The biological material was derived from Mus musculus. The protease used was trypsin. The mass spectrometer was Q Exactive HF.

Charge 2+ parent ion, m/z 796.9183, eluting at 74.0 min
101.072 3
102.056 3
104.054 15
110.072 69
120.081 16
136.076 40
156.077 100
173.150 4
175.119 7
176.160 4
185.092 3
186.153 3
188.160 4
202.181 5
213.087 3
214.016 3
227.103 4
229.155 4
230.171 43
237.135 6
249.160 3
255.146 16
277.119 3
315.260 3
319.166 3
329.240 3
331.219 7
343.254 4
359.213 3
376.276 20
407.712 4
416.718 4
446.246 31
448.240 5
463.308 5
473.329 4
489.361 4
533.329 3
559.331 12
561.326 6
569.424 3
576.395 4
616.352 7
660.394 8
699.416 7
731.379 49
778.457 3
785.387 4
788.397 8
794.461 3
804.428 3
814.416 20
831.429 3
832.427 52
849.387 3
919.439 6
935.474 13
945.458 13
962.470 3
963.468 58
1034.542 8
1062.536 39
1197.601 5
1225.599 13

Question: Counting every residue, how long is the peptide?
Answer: 12 residues.

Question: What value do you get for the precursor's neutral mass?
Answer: It is 1591.822 Da, since (m/z − 1.00728) × 2 gives that value.

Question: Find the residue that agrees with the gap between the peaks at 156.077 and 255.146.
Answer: The gap amounts to 99.069; the matching residue is valine (V) at residue mass 99.068.

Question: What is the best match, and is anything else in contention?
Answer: (tmt)-TDIGDTMVYLVH - very strong, 99%

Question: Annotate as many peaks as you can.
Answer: {"y1": 156.077, "imm. H": 110.072, "b7": 963.468, "b6": 832.427, "b5": 731.379, "intact tag": 230.171, "imm. Y": 136.076, "b8": 1062.536, "b2": 446.246, "b6-H2O": 814.416, "y2": 255.146, "imm. M": 104.054, "b7-H2O": 945.458, "b9": 1225.599, "a7": 935.474, "b3": 559.331, "precursor-NH3++": 788.397, "a8": 1034.542, "b1": 331.219, "b4": 616.352, "y2-H2O": 237.135, "a9": 1197.601, "a6": 804.428}

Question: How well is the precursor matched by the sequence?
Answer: The error is +6.4 ppm relative to the theoretical m/z of 796.9132.